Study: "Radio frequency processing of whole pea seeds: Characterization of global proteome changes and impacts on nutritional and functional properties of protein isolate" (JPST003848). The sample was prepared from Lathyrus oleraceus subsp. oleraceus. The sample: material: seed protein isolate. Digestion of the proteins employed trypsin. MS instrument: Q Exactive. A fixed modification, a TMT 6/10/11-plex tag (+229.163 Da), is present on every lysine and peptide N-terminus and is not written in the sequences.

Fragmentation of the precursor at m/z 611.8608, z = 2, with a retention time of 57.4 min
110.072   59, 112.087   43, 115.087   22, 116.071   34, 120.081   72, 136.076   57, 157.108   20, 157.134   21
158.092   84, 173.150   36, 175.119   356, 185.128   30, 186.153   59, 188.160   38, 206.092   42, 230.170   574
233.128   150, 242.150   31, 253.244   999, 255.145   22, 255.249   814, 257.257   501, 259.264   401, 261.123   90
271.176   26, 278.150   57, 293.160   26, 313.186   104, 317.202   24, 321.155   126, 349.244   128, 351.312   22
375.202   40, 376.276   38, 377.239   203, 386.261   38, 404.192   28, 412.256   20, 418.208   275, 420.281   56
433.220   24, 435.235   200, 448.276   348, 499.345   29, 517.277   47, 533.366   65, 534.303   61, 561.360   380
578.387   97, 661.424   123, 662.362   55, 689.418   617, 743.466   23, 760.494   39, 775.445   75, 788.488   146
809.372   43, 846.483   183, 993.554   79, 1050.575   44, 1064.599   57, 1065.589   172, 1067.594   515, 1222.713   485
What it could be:
#1 FALQVPYR (99%)
Mods: only the fixed ones
Chemical formula: C56[13C]4H92N13[15N]O13
Calculated monoisotopic mass: 1221.7073 Da
Error: -0.2 ppm
Explained intensity: 51%
Bonds covered: 6 of 7
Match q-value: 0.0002
From protein: AB hydrolase-1 domain-containing protein (KIW84_057505, A0A9D4X193)
Protein positions: 224-231
Protein's organism: Pisum sativum
Measured neutral mass: 1221.707 Da
Residues whose order the peaks leave open: P6-Y7
Annotated peaks: 112.087 R-NH3 immonium, 120.081 F immonium, 136.076 Y immonium, 157.108 y1-H2O, 158.092 y1-NH3, 175.119 y1, 230.170 cleaved tag, 313.186 int ALQ, 321.155 y2-NH3, 349.244 a1, 377.239 b1, 412.256 int ALQV, 418.208 y3-NH3, 420.281 a2, 435.235 y3, 448.276 b2, 517.277 y4-NH3, 533.366 a3, 534.303 y4, 561.360 b3, 661.424 a4, 662.362 y5, 689.418 b4, 760.494 a5, 775.445 y6, 788.488 b5, 846.483 y7, 1222.713 p